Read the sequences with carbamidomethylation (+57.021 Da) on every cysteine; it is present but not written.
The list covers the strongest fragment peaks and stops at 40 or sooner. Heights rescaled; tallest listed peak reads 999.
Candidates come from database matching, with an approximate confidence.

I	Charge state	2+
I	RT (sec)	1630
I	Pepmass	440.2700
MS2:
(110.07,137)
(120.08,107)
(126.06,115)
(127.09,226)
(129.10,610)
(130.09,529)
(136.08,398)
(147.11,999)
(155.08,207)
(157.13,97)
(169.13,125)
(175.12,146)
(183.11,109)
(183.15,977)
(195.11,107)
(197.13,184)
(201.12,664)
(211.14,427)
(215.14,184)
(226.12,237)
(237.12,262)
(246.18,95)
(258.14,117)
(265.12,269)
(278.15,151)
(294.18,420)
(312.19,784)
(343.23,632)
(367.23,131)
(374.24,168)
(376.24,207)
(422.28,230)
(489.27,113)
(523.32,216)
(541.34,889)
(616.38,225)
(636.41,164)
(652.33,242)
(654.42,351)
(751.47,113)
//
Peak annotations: 147.11 -> y1, 246.18 -> y2, 343.23 -> y3, 541.34 -> y5, 654.42 -> y6, 751.47 -> y7, 376.24 -> y7 2+, 226.12 -> b3, 129.10 -> y1-H2O, 130.09 -> y1-NH3, 422.28 -> y4-H2O, 523.32 -> y5-H2O, 636.41 -> y6-H2O, 367.23 -> y7-H2O 2+, 294.18 -> internal PPV, 312.19 -> internal PLT
First choice: AGPLTPPVK
Estimated probability: 99%
PTMs: none
Formula: C41H70N10O11
Precursor mass error: +3.3 ppm
Bonds covered: 6 of 8
Protein: Negative elongation factor A (NELFA, Q9H3P2)
Protein positions: 153-161

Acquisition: Organism(s): Homo sapiens. Fragmentation technique: HCD.